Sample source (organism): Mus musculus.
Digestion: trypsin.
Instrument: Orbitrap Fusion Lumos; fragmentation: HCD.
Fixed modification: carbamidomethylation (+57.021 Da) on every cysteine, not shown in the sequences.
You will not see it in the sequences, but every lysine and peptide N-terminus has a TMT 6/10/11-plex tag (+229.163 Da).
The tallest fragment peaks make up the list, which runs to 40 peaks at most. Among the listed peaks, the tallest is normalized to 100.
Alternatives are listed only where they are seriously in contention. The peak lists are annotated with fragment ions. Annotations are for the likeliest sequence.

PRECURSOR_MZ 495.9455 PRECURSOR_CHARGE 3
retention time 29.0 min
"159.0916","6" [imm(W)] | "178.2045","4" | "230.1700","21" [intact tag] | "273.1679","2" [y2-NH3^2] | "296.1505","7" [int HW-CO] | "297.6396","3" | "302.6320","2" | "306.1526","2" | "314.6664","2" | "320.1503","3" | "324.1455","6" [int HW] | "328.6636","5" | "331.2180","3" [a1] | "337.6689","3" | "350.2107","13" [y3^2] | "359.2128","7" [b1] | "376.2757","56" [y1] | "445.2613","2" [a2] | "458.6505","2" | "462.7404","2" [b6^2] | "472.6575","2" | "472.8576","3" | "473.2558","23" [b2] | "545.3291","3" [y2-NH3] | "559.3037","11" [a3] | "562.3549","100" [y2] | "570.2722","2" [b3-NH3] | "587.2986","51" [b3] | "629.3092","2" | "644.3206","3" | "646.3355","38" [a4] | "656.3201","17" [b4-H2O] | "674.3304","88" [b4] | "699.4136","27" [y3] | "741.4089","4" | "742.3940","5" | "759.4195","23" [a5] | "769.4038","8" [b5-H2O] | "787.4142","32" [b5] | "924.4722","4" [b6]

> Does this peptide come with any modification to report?
No modifications to list.

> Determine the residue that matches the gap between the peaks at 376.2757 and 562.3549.
The residue matching the gap of 186.0792 is tryptophan (W), residue mass 186.0793.

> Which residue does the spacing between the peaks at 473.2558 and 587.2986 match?
The spacing of 114.0428 matches asparagine (N), whose residue mass is 114.0429.

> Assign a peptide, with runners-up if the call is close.
ENNSIHWK
Confidence: 99%

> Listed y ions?
y1, y2 and y3.